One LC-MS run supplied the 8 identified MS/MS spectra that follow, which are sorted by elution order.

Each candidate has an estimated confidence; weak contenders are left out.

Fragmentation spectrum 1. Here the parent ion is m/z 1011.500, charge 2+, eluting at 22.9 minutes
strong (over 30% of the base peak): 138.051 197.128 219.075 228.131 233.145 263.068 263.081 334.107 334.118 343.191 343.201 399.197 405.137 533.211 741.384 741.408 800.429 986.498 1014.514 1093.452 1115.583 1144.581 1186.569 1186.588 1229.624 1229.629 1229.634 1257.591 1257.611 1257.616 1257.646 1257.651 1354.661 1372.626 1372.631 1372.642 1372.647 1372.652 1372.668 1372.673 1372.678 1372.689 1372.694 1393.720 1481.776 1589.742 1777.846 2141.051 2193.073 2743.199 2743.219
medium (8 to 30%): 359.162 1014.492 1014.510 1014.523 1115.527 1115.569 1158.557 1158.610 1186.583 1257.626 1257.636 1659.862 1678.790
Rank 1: LNEDLRSWTAADM[Oxidation]AAQIT
Reliability: very likely
Elemental formula: C85H136N24O31S
Theoretical neutral mass: 2020.9524 Da
Explained intensity: 18%
Stretches of unproven order: L1-N2, E3-R6, S7-W8, M13-Q16, I17-T18
Matched peaks: 228.131 (b2), 233.145 (y2), 343.201 (y3-H2O), 741.384 (b6), 986.498 (a8), 1014.492 (b8), 1115.569 (b9), 1186.583 (b10), 1229.624 (a11), 1257.626 (b11), 1354.661 (b12-H2O), 1372.647 (b12), 1777.846 (y16-NH3)

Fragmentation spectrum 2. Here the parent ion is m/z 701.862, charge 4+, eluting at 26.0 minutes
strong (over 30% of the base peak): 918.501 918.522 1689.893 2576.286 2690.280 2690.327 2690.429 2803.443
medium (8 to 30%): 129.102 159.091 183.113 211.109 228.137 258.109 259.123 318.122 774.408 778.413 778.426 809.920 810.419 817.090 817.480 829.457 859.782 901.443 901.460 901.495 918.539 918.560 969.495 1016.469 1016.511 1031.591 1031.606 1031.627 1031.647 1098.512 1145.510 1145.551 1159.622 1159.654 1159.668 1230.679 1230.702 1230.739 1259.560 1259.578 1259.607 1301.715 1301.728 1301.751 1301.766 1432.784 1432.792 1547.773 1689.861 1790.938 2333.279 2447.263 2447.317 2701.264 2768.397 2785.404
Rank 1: LNEDLRSWTAADMAAQITKRKWEA
Reliability: near certain
Elemental formula: C122H194N36O38S
Theoretical neutral mass: 2803.4075 Da
Explained intensity: 32%
Stretches of unproven order: L1-N2, E3-D4, L5-W8, K19-A24
Matched peaks: 159.091 (Imm-W), 211.109 (b2-NH3), 228.137 (b2), 258.109 (internal AAD), 774.408 (y13++), 778.413 (y20+++), 809.920 (y14++), 810.419 (b7-H2O), 817.480 (y6), 859.782 (y22+++), 901.495 (y7-NH3), 918.522 (y7), 1031.606 (y8), 1098.512 (b9-NH3), 1159.654 (y9), 1230.702 (y10), 1301.728 (y11), 1432.784 (y12), 1547.773 (y13), 1689.861 (y15), 1790.938 (y16), 2333.279 (y20)

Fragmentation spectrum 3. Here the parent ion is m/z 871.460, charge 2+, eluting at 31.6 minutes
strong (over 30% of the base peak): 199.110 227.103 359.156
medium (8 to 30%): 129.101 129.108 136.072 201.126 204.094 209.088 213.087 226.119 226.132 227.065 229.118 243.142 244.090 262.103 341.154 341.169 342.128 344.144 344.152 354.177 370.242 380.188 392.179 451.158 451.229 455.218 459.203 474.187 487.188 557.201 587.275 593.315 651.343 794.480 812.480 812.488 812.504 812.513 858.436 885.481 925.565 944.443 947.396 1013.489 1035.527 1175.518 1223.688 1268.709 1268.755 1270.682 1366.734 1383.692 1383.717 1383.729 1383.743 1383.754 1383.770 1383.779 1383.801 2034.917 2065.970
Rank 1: LKQLETVLDDLDPEN
Reliability: near certain
Elemental formula: C75H124N18O29
Theoretical neutral mass: 1740.8782 Da
Explained intensity: 29%
From protein: Tropomodulin-3 (TMOD3, Q9NYL9)
Taxon: Homo sapiens
Stretches of unproven order: L1-Q3, L4-V7, E14-N15
Matched peaks: 244.090 (y2-H2O), 262.103 (y2), 341.154 (y3-H2O), 342.128 (y3-NH3), 344.144 (internal LDD), 359.156 (y3), 370.242 (b3), 455.218 (internal LDPE), 474.187 (y4), 587.275 (y5), 794.480 (b7-H2O), 812.488 (b7), 925.565 (b8), 1268.709 (b11), 1366.734 (b12-NH3), 1383.743 (b12)

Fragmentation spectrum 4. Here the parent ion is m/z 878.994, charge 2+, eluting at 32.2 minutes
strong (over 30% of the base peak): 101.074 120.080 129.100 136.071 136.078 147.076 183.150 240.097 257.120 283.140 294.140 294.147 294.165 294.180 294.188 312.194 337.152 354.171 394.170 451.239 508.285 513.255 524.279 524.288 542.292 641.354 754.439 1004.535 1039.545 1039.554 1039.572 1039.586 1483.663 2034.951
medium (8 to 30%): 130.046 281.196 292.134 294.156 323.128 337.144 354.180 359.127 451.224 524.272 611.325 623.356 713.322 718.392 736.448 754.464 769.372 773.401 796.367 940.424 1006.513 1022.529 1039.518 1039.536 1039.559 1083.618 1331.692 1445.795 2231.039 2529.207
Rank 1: ENGKLVINGNPITIFQ
Reliability: very likely
Elemental formula: C79H129N21O24
Theoretical neutral mass: 1755.9519 Da
Explained intensity: 32%
From protein: Glyceraldehyde-3-phosphate dehydrogenase (GAPDH, P04406)
Taxon: Homo sapiens
Stretches of unproven order: E1-L5, N8-N10, P11-I12, T13-I14
Matched peaks: 120.080 (Imm-F), 130.046 (y1-NH3), 147.076 (y1), 294.147 (y2), 294.180 (internal PIT-H2O), 312.194 (internal PIT), 508.285 (y4), 524.279 (b5-H2O), 542.292 (b5), 623.356 (b6-H2O), 641.354 (b6), 718.392 (y6), 736.448 (b7-H2O), 754.439 (b7), 1022.529 (b10-NH3), 1039.554 (b10), 1445.795 (b14-H2O)

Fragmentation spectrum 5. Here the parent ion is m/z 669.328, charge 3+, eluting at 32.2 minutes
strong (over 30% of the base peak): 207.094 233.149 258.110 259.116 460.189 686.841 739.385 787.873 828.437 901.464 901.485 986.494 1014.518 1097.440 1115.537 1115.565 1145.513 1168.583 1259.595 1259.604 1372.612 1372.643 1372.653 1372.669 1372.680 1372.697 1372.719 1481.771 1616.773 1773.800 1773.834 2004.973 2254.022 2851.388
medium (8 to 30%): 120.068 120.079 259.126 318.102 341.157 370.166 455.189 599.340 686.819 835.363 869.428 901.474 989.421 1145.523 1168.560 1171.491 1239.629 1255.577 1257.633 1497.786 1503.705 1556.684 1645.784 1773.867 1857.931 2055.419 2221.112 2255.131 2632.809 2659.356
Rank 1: LNEDLRSWTAADMAAQIT
Reliability: near certain
Elemental formula: C85H136N24O30S
Theoretical neutral mass: 2004.9575 Da
Explained intensity: 25%
Stretches of unproven order: L1-S7
Matched peaks: 120.068 (y1), 233.149 (y2), 258.110 (internal AAD), 455.189 (b4-NH3), 686.819 (b12++), 787.873 (b14++), 828.437 (b7), 1014.518 (b8), 1115.537 (b9), 1168.583 (b10-H2O), 1239.629 (b11-H2O), 1257.633 (b11), 1372.653 (b12), 1503.705 (b13), 1556.684 (b14-H2O), 1645.784 (b15), 1773.834 (b16)

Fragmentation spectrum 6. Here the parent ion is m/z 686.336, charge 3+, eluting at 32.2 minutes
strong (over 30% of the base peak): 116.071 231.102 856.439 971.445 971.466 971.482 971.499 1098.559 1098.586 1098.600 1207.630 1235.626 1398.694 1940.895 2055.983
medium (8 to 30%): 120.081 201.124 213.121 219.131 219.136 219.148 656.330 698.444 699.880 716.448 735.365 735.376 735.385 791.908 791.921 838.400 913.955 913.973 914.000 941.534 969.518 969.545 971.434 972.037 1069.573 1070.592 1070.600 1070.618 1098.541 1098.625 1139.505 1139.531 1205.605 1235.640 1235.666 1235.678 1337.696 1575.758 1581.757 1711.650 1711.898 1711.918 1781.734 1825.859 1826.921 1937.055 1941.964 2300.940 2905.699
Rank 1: GVEDVRTVLEHYALEDDP
Reliability: near certain
Elemental formula: C89H137N23O33
Theoretical neutral mass: 2055.9749 Da
Explained intensity: 37%
From protein: Mitochondrial import inner membrane translocase subunit TIM50 (TIMM50, Q3ZCQ8)
Taxon: Homo sapiens
Stretches of unproven order: G1-R6, T7-V8
Matched peaks: 116.071 (y1), 231.102 (y2), 656.330 (b6), 699.880 (b12++), 735.376 (b13++), 791.921 (b14++), 856.439 (b8), 913.955 (b16++), 941.534 (a9), 969.545 (b9), 971.466 (b17++), 1070.592 (a10), 1098.586 (b10), 1235.640 (b11), 1398.694 (b12), 1711.898 (b15), 1826.921 (b16), 1941.964 (b17)

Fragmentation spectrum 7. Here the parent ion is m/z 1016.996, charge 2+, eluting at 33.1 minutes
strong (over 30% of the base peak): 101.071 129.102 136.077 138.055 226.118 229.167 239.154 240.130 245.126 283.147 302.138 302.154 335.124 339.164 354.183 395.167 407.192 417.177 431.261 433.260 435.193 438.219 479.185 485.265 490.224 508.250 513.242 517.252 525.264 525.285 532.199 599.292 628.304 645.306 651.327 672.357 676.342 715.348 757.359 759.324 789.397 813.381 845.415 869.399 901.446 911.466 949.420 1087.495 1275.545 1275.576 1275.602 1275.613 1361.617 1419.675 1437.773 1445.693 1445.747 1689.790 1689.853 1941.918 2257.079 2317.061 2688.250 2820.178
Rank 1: DDIPFGITSNSDVFSKYQ
Reliability: very likely
Elemental formula: C91H133N21O32
Theoretical neutral mass: 2031.9426 Da
Explained intensity: 28%
From protein: Protein disulfide-isomerase (P4HB, P07237)
Taxon: Homo sapiens
Stretches of unproven order: D1-I3, P4-F5, T8-S9, N10-V13, K16-Q18
Matched peaks: 101.071 (Imm-Q), 136.077 (Imm-Y), 302.138 (internal SDV), 302.154 (internal PFG), 438.219 (y3), 508.250 (y4-NH3), 525.264 (y4), 645.306 (b6), 672.357 (y5), 845.415 (y15++), 869.399 (y7-NH3), 1087.495 (y9), 1275.576 (y11), 1361.617 (b13), 1445.693 (y13), 1689.790 (y15)

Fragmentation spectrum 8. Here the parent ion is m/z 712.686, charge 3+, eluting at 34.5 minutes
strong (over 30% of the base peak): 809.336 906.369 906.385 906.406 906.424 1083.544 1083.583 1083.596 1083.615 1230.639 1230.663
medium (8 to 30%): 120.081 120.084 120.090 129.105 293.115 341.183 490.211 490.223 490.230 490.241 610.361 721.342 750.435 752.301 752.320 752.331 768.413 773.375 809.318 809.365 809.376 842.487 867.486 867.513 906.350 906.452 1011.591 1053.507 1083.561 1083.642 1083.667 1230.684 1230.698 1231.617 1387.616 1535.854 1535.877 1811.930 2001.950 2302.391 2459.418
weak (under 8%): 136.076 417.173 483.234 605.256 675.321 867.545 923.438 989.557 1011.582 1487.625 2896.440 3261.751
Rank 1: [Acetyl]-AQVLRGTVTDFPGFDERAD
Reliability: near certain
Elemental formula: C93H142N26O32
Theoretical neutral mass: 2135.0283 Da
Explained intensity: 28%
From protein: Annexin A5 (ANXA5, P08758)
Taxon: Homo sapiens
Stretches of unproven order: A1-V3, L4-R5, G6-T7, T9-D10, E16-D19
Matched peaks: 120.081 (Imm-F), 341.183 (b3), 417.173 (internal DFPG), 490.223 (y4), 605.256 (y5), 610.361 (b5), 750.435 (b7-H2O), 752.320 (y6), 768.413 (b7), 809.336 (y7), 867.513 (b8), 906.385 (y8), 1083.583 (b10), 1230.639 (b11)

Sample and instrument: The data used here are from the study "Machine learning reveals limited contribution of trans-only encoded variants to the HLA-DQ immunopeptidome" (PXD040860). This sample is of Homo sapiens origin. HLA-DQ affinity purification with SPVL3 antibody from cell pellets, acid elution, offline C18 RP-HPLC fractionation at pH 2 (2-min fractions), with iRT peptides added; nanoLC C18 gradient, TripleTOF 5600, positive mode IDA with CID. The sample: run type: fraction series; strain: IHW09060; material: HLA-homozygous B lymphoblastoid cells; medium: RPMI with 15% fetal bovine serum and sodium pyruvate; extract: HLA-DQ-bound peptides (SPVL3 antibody affinity eluate); fraction: RP-HPLC fraction 24. Was there a digestion step? No, the peptides were measured without protease treatment. Analysis was carried out on TripleTOF 5600.